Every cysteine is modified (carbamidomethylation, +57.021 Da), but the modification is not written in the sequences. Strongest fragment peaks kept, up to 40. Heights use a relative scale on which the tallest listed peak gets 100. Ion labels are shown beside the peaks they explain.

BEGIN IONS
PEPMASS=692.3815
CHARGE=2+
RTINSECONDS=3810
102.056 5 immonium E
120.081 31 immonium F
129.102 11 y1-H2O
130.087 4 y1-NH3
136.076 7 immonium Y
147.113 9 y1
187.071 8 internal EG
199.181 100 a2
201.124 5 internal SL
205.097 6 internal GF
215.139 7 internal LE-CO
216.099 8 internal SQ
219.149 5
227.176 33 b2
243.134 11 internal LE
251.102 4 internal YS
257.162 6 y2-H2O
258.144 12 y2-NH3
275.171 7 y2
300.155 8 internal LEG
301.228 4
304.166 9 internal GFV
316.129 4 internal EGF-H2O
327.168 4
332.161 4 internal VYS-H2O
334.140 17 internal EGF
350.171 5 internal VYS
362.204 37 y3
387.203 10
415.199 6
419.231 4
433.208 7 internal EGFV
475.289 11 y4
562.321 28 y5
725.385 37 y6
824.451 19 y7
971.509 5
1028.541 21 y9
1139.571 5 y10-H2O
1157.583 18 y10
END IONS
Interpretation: LLEGFVYSLSQK
Match confidence: 99%
Not ruled out: nothing close
Precursor error: +2.8 ppm | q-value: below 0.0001 | Order not fixed by the main ion series: G4-F5

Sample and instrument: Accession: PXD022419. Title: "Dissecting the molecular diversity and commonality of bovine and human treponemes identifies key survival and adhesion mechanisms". Recorded for this sample: material: cell pellet. Protease for the digest: trypsin. The instrument in this experiment was Q Exactive.